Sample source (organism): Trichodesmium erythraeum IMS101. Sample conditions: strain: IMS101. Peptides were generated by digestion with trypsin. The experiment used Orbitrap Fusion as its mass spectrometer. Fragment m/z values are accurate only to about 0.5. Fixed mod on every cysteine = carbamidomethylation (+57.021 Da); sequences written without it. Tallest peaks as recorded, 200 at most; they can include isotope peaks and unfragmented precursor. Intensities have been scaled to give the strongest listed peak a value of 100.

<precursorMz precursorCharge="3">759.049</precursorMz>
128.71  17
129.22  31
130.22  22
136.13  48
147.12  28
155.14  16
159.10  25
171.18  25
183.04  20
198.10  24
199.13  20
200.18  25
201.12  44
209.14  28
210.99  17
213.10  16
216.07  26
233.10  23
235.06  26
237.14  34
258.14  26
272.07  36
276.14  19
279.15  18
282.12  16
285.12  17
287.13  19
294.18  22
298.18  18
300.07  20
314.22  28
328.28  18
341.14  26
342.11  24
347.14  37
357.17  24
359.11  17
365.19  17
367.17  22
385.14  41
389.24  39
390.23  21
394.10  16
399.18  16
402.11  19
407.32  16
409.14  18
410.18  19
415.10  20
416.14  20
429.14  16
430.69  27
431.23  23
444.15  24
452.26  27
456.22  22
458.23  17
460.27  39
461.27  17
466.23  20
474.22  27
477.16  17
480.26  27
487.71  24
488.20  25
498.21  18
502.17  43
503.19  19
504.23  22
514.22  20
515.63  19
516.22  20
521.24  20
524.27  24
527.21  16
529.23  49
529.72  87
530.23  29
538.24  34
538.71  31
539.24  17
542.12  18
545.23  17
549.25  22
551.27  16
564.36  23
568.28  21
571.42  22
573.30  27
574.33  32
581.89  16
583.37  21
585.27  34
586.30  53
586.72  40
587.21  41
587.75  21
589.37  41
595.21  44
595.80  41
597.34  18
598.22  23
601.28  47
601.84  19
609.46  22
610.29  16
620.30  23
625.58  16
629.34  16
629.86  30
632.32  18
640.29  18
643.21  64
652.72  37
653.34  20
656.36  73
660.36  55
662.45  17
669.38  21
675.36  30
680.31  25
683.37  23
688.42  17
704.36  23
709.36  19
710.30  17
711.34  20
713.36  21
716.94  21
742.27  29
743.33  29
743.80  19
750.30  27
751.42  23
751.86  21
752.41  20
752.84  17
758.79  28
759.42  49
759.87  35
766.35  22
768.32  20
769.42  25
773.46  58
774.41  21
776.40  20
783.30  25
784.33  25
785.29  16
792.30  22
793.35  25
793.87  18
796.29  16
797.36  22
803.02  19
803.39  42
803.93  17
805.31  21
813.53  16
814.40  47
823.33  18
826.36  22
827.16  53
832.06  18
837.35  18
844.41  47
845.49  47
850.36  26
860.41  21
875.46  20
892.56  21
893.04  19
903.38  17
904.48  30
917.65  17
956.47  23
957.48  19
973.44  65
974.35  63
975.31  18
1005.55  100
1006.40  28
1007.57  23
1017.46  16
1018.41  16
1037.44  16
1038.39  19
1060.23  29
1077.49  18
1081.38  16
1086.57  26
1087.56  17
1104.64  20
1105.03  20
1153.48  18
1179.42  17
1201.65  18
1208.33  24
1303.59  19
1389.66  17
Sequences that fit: {"HVQHVSDGNTNLEAIAEAIEK": "confident"}
Calculated monoisotopic mass: 2274.1240 Da; Backbone bonds with an ion: 18 of 20; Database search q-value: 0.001; Protein match: Transketolase (Tery_0450, Q119B5); Residues: 217-237; Neutral mass: 2274.125 Da; Specificity: one end was not made by the enzyme; Order not shown by the fragments: H1-V2, N9-T10
Labelled peaks: 973.44 is y9; 773.46 is y7; 660.36 is y6; 601.28 is b5; 844.41 is y8; 595.21 is b11(2+); 502.17 is b4; 803.39 is b7; 589.37 is y5; 460.27 is y4; 389.24 is y3; 347.14 is b3-18; 237.14 is b2; 538.24 is b10(2+); 629.86 is b18(3+); 209.14 is a2; 147.12 is y1; 1086.57 is y10; 258.14 is y2-18; 860.41 is b8; 751.86 is b14(2+); 774.41 is y7 isotope; 503.19 is b4 isotope; 276.14 is y2; 1087.56 is y10 isotope; 365.19 is b3; 688.42 is b6